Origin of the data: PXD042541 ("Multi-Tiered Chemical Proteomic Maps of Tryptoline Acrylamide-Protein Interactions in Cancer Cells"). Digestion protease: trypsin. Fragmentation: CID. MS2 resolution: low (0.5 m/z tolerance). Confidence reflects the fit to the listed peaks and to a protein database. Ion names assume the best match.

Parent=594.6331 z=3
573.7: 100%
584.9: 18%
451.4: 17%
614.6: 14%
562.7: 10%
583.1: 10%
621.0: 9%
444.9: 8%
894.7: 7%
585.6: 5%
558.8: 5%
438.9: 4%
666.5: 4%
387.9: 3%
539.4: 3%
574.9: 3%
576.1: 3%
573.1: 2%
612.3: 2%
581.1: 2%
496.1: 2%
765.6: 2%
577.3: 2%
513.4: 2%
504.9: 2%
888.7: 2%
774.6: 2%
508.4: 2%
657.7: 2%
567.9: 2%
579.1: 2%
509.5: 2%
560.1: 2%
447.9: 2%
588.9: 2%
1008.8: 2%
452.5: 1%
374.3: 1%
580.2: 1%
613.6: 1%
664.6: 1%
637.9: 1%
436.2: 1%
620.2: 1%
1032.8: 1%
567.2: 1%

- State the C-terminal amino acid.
  K (lysine).

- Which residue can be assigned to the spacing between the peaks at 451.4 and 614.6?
  The difference is 163.2, which corresponds to tyrosine (Y), residue mass 163.1.

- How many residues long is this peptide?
  It contains 9 residues.

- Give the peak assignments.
  451.4 (y1 +K[TMTpro]); 614.6 (y2 +Y); 387.9 (y3^2 +C[Carbamidomethyl]); 444.9 (y4^2 +N); 765.6 (b4); 894.7 (b5 +E); 584.9 (b7^2 +NC[Carbamidomethyl]); 666.5 (b8^2 +Y); 438.9 (b5-H2O^2); 496.1 (b6-H2O^2); 452.5 (y1 iso1)

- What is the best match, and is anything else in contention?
  [TMTpro]-MNNTENC[Carbamidomethyl]YK[TMTpro] (confident, 99%)

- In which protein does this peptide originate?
  Gamma-tubulin complex component 3 (TUBGCP3, Q96CW5), residues 268 to 276.

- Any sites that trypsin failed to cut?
  None present.

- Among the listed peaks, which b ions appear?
  b4, b5, b7 and b8.

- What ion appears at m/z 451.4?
  That peak, m/z 451.4, is y1: the last residue (K), charge 1+.